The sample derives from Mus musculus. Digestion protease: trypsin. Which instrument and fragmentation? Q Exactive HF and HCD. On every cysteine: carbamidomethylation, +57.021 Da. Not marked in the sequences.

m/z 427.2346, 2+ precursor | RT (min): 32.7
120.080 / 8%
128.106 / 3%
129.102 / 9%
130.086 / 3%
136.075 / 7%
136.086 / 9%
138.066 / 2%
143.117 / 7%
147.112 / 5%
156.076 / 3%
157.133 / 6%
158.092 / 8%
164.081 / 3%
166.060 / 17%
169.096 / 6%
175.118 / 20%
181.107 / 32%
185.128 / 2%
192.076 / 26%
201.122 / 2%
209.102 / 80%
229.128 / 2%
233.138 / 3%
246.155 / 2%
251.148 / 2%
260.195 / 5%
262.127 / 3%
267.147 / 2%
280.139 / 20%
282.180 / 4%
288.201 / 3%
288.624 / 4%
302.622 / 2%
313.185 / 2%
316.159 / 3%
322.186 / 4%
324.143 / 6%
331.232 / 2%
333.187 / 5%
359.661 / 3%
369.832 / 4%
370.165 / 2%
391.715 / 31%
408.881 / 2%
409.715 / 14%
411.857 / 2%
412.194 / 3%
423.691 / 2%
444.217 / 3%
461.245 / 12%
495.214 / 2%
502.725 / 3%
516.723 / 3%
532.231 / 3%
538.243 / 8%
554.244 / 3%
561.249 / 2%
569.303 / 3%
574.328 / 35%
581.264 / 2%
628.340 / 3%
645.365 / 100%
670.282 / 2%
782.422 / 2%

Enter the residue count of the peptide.
The peptide has 8 residues.

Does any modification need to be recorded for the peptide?
None to report.

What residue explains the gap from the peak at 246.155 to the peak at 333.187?
Gap: 87.032 | Match: serine (S) | Residue mass: 87.032

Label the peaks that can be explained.
AL-CO internal at 157.133, y1-NH3+ at 158.092, y1+ at 175.118, a2+ at 181.107, AL internal at 185.128, b2+ at 209.102, y2-NH3+ at 229.128, y2+ at 246.155, b3-H2O+ at 262.127, b3+ at 280.139, ALQ internal at 313.185, y3-NH3+ at 316.159, HAL internal at 322.186, y3+ at 333.187, y7++ at 391.715, y4-NH3+ at 444.217, y4+ at 461.245, y5+ at 574.328, y6-NH3+ at 628.340, y6+ at 645.365, y7+ at 782.422

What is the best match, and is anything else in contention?
AHALQSAR [99%]

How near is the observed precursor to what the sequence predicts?
The expected m/z is 427.2356, making the error -2.3 ppm.

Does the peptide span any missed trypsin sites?
Zero missed sites.

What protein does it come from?
Myosin-4 (Myh4, Q5SX39), residues 1334 to 1341 (not unique: other genes encoding it, 1).